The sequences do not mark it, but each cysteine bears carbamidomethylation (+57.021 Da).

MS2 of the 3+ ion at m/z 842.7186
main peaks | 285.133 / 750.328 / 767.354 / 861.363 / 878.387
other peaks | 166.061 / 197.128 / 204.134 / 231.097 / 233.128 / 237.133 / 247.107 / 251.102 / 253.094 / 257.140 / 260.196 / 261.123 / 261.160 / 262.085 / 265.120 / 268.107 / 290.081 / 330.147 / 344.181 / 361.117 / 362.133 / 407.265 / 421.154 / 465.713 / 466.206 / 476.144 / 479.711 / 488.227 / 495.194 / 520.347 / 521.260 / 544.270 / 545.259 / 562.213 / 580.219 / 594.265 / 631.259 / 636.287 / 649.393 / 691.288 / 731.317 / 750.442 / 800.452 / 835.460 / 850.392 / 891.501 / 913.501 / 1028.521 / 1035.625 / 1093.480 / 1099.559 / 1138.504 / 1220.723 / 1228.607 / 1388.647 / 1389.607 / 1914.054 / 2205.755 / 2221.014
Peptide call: FHVHDNQPYCEADYTELFLK
Confidence in the match: 0.99
Other candidates: n/a
Calculated monoisotopic mass: 2525.1322 Da; Precursor error: +0.7 ppm; Matched intensity: 76%; Bond coverage: 16 of 19; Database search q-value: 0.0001; Protein match: LIM zinc-binding domain-containing protein (g.16566, A0A1B6FL25); Position in protein: 54-73; Order not fixed by the main ion series: F1-H2, V3-H4, L19-K20
Ions assigned: y3²⁺ at 204.134, int. TE at 231.097, int. PY-CO at 233.128, int. HV at 237.133, int. YT-H2O at 247.107, int. HD at 253.094, a2 at 257.140, y2 at 260.196, int. PY at 261.123, int. LF at 261.160, int. CE-CO at 262.085, int. YT at 265.120, b2 at 285.133, int. CE at 290.081, int. TEL at 344.181, int. CEA at 361.117, y3 at 407.265, int. PYC at 421.154, int. VHDN at 466.206, int. CEAD at 476.144, b8-NH3²⁺ at 479.711, b8²⁺ at 488.227, int. HDNQ at 495.194, y4 at 520.347, b4 at 521.260, b5 at 636.287, y5 at 649.393, b6 at 750.328, y6 at 750.442, y12-H2O²⁺ at 767.354, a7 at 850.392, b7-NH3 at 861.363, b7 at 878.387, y7 at 913.501, y8 at 1028.521, y9 at 1099.559, b9 at 1138.504, y10 at 1228.607, y11 at 1388.647

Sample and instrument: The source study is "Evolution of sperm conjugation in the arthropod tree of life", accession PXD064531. Sample conditions: organism: Cuerna striata; material: spermatostyles (pooled from several males); extract: SDS-PAGE gel slice, in-gel tryptic digest; fraction: gel slice 3. The proteins underwent trypsin digestion. Tandem mass spectra were obtained on Orbitrap Fusion Lumos.